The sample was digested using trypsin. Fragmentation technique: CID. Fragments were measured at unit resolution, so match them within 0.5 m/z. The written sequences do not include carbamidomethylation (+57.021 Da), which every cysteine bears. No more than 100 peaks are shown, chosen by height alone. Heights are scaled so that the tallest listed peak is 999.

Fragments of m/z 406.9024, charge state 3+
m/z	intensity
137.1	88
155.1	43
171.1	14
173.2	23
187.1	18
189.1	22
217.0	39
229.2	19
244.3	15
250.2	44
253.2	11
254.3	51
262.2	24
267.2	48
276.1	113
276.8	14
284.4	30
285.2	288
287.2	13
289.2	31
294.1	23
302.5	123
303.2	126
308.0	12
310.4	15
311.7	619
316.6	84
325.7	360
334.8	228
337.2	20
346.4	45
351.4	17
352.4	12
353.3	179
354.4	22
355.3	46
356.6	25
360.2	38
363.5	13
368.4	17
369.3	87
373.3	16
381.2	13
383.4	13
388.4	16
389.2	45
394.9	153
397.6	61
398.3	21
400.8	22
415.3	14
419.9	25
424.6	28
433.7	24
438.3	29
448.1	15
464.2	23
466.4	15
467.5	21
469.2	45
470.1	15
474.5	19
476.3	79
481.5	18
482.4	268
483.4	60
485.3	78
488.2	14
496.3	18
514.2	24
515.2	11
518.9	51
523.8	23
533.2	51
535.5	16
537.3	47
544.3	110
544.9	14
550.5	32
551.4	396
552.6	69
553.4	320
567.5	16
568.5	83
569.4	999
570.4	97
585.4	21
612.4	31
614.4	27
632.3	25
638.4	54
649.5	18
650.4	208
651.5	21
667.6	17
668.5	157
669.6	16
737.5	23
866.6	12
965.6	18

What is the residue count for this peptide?
A total of 11 residues.

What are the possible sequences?
LK[+8.0142]DGEVSEVVK[+8.0142]
Chance of being right: 99%

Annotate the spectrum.
y5+ at 569.4, b5+ at 551.4, b6++ at 325.7, y10++ at 553.4, y5++ at 285.2, y4+ at 482.4, y6++ at 334.8, b6+ at 650.4, y3+ at 353.3, y6+ at 668.5, b5++ or y5-H2O++ at 276.1, y5+ M+1 at 570.4, y1-H2O+ at 137.1, b7++ at 369.3, y9++ at 485.3, y2+ at 254.3, b2+ at 250.2, y1+ at 155.1, b7+ at 737.5, y3+ M+1 at 354.4, b6+ M+1 at 651.5, y6+ M+1 at 669.6